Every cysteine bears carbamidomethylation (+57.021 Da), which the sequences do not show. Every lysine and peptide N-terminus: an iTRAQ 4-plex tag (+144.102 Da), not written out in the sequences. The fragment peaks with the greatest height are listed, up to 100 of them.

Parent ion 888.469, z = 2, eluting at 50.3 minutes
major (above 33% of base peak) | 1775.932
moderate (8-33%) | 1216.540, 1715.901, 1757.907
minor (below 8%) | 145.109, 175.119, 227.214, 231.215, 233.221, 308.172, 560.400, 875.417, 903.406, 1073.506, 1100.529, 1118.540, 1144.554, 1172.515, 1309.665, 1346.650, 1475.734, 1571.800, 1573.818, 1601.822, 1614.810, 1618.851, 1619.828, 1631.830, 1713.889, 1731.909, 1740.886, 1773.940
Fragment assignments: 175.119 [y1] | 560.400 [y3] | 308.172 [b1] | 1216.540 [b10] | 1601.822 [b12] | 1573.818 [a12] | 1775.932 [precursor] | 145.109 [tag ion]
Possible sequences: {"YVTAGMNPTDLKR with a sodium ion in place of a proton (+21.982 Da) (unlocalised)": "tentative"}
Measured neutral mass: 1774.923 Da

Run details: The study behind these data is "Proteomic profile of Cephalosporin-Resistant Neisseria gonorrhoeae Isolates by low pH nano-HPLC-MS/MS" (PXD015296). The sample was obtained from Neisseria gonorrhoeae. Conditions of this sample: material: cells; medium: GC agar; time: 20 h growth; extract: whole-cell lysate, tryptic peptides; itraq channels: reference strain ATCC 49226 (114) and three cephalosporin-resistant clinical isolates (115, 116, 117). The proteins underwent trypsin digestion. Instrument | Q Exactive.